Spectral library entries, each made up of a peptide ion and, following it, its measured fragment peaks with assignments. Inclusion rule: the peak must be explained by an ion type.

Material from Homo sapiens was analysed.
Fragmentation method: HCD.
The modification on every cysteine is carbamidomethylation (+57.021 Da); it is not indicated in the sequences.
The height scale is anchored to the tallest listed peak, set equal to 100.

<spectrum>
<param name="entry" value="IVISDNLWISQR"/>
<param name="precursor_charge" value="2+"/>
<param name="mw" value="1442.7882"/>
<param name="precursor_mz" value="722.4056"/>
<masses>159.093 173.130 175.120 185.166 201.125 213.161 228.136 230.079 298.142 303.180 316.153 317.112 326.246 343.164 373.186 390.212 413.277 414.216 430.197 486.273 503.298 607.821 625.323 642.348 672.354 689.378 755.429 802.461 916.507 1031.534 1100.559 1101.550 1118.568 1213.648 1214.629 1231.654 1330.719</masses>
<heights>3 4 12 87 6 72 2 3 3 6 3 6 5 2 4 39 2 2 14 2 33 4 5 5 3 58 4 15 33 28 3 8 100 4 8 90 6</heights>
<ion>"W immonium" "int. IS-CO" "y1" "a2" "int. IS" "b2" "int. NL" "int. DN" "int. ISD-H2O" "y2" "int. ISD" "int. SDN" "b3" "int. DNL" "y3-NH3" "y3" "b4" "int. NLW" "int. ISDN" "y4-NH3" "y4" "y10-NH3++" "b6-NH3" "b6" "y5-NH3" "y5" "b7" "y6" "y7" "y8" "y9-H2O" "y9-NH3" "y9" "y10-H2O" "y10-NH3" "y10" "y11"</ion>
</spectrum>
Probability: 99%

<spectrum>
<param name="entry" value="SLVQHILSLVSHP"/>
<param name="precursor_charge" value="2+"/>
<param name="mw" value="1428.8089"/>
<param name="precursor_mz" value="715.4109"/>
<masses>101.071 110.072 116.070 173.129 197.103 201.123 223.155 225.098 228.135 235.119 251.150 253.130 300.192 340.160 428.252 439.229 478.277 501.787 536.820 537.319 556.815 557.313 565.308 615.351 639.347 648.877 650.395 657.883 678.392 752.432 791.480 860.504 861.492 865.503 878.504 973.580 991.584 1002.576 1072.631 1090.668 1130.618 1159.680 1177.696</masses>
<heights>4 100 9 14 10 27 8 12 7 10 12 12 9 9 3 5 9 8 12 12 5 9 19 8 10 11 5 9 24 19 11 5 4 10 7 11 9 12 9 11 3 17 10</heights>
<ion>"Q immonium" "H immonium" "y1" "a2" "int. SH-CO" "b2" "int. HI-CO" "int. SH" "int. VQ" "y2-H2O" "int. HI" "y2" "b3" "y3" "b4" "y4" "int. LVQH" "y9++" "b10-H2O++" "b10-NH3++" "y10-H2O++" "y10-NH3++" "b5" "y11++" "y6" "b12-H2O++" "a6" "b12++" "b6" "y7" "b7" "b8-H2O" "b8-NH3" "y8" "b8" "b9-H2O" "b9" "y9" "b10-H2O" "b10" "y10" "b11-H2O" "b11"</ion>
</spectrum>
Probability: 99%

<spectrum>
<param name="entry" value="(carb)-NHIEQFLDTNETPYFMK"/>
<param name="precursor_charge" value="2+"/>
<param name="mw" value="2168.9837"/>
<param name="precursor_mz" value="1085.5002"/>
<masses>120.081 129.102 130.086 136.076 147.113 223.155 244.093 251.150 261.123 267.120 278.088 278.153 295.115 345.140 380.206 391.172 408.195 425.221 508.250 509.240 520.214 537.241 539.230 588.287 648.273 665.299 685.337 769.359 784.373 786.385 795.343 812.367 908.427 915.432 925.454 1023.454 1029.470 1040.478 1130.517 1245.543 1358.629 1384.603 1468.629 1505.692 1616.730 1633.760 1745.783 1762.794</masses>
<heights>6 11 4 5 13 6 3 6 18 8 25 15 100 4 7 12 39 26 4 3 11 22 5 6 11 15 63 3 4 13 7 12 3 4 5 4 5 5 10 9 8 4 3 7 4 4 4 9</heights>
<ion>"F immonium" "y1-H2O" "y1-NH3" "Y immonium" "y1" "int. HI-CO" "int. NE" "int. HI" "y2-NH3" "a2" "b2-NH3" "y2" "b2" "int. TNE" "a3" "b3-NH3" "b3" "y3" "int. HIEQ" "int. TPYF" "b4-NH3" "b4" "int. PYFM" "y4" "b5-NH3" "b5" "y5" "y6-NH3" "a6" "y6" "b6-NH3" "b6" "b7-NH3" "y7" "b7" "b8-NH3" "y8" "b8" "y9" "y10" "y11" "b11" "b12-NH3" "y12" "y13-NH3" "y13" "b14" "y14"</ion>
</spectrum>
Probability: 99%

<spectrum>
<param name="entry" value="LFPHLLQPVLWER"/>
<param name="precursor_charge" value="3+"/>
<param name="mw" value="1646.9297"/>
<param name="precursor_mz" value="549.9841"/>
<masses>120.081 159.092 169.134 175.119 197.128 233.165 235.120 248.142 261.159 304.161 348.202 400.227 425.250 461.287 490.239 495.274 589.345 603.324 608.354 645.863 685.364 694.398 694.905 702.403 721.442 799.447 849.496 927.509 1040.591 1153.674</masses>
<heights>60 5 19 23 10 41 43 3 15 5 11 15 3 12 32 3 30 81 15 5 60 4 5 16 12 100 19 5 10 12</heights>
<ion>"F immonium" "W immonium" "int. PV-CO" "y1" "int. PV" "a2" "int. PH" "b4++" "b2" "y2" "int. PHL" "y6++" "b7++" "int. PHLL" "y3" "b4" "int. PHLLQ" "y4" "b5" "y10++" "y5-NH3" "y11++" "y11++ isotope" "y5" "b6" "y6" "b7" "y7" "y8" "y9"</ion>
</spectrum>
Probability: 99%

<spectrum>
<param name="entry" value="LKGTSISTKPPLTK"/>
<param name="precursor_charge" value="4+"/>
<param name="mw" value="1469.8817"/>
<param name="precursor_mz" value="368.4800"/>
<masses>116.071 129.103 130.087 147.114 161.093 189.088 195.114 226.156 230.151 242.188 248.162 269.177 278.183 294.183 308.198 312.195 333.714 342.227 374.204 392.752 409.247 414.238 427.259 436.268 440.288 458.300 469.279 487.290 537.342 555.353 683.447 784.497 871.536</masses>
<heights>6 92 9 13 9 7 2 2 14 2 14 6 6 3 7 2 5 14 5 5 6 2 17 52 2 11 16 23 12 100 18 2 2</heights>
<ion>"y2-NH3++" "y1-H2O" "y1-NH3" "y1" "int. TS-CO" "int. TS" "int. PP" "int. KP" "y2-H2O" "b2" "y2" "y5-H2O++" "y5++" "int. PLT-H2O" "int. PPL" "int. PLT" "y6-NH3++" "y6++" "int. KGTS" "y7++" "int. PPLT" "int. STKP" "y8-H2O++" "y8++" "y4-H2O" "y4" "b5-H2O" "b5" "y5-H2O" "y5" "y6" "y7" "y8"</ion>
</spectrum>
Probability: 99%

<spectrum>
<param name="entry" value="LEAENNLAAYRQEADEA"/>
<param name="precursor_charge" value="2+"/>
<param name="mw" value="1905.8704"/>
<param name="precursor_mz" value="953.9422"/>
<masses>201.087 215.139 229.093 243.133 245.076 314.170 315.129 429.172 654.272 671.297 818.363 963.416 981.424 1034.448 1052.464 1123.499 1236.582 1350.627 1464.668 1593.706 1664.742</masses>
<heights>27 51 16 75 19 28 11 12 19 12 27 12 41 12 66 100 35 34 32 17 20</heights>
<ion>"y2-H2O" "a2" "int. NN" "b2" "int. DE" "b3" "int. AEN" "int. AENN" "b6-NH3" "b6" "y7" "y8-H2O" "y8" "y9-H2O" "y9" "y10" "y11" "y12" "y13" "y14" "y15"</ion>
</spectrum>
Probability: 99%